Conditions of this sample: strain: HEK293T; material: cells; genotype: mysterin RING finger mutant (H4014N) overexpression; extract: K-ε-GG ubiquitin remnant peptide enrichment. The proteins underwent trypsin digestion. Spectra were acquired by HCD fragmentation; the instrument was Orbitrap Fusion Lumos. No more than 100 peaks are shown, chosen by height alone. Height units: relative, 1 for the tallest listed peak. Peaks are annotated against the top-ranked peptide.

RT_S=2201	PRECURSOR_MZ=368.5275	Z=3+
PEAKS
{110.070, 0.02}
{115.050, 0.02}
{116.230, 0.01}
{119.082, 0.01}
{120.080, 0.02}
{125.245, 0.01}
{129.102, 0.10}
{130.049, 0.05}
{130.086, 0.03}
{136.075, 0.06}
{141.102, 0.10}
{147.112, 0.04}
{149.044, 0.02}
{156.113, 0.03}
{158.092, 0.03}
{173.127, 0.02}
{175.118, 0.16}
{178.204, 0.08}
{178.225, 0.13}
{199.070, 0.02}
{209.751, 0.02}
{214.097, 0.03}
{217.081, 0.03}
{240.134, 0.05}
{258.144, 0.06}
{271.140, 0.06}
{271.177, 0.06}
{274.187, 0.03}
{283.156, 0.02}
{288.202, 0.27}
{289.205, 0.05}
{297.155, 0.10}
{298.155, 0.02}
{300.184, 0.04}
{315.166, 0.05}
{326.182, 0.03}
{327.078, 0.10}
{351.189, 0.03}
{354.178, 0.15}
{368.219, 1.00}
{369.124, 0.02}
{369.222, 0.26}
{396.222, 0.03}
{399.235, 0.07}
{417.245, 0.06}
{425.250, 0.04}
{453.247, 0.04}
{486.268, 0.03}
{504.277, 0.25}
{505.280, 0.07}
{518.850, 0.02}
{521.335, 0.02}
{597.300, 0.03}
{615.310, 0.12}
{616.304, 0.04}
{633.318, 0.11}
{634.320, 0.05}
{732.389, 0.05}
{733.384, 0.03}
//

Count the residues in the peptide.
Residue count: 8.

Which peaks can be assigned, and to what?
- 175.118: y1 +R
- 288.202: y2 +L
- 417.245: y3 +E
- 504.277: y4 +S
- 633.318: y5 +E
- 732.389: y6 +V
- 158.092: y1-NH3
- 271.177: y2-NH3
- 399.235: y3-H2O
- 486.268: y4-H2O
- 615.310: y5-H2O
- 354.178: b2-H2O
- 453.247: b3-H2O
- 199.070: ES-H2O internal
- 217.081: ES internal
- 289.205: y2+i
- 505.280: y4+i
- 634.320: y5+i

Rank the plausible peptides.
EK[GG]VESELR
Confidence: 0.99

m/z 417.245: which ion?
m/z 417.245 is identified as y3, representing the last 3 residues (ELR), charge 1+.

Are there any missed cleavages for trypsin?
Missed cleavages: none.

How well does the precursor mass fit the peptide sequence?
Theoretical m/z = 368.5279, thus error = -1.1 ppm.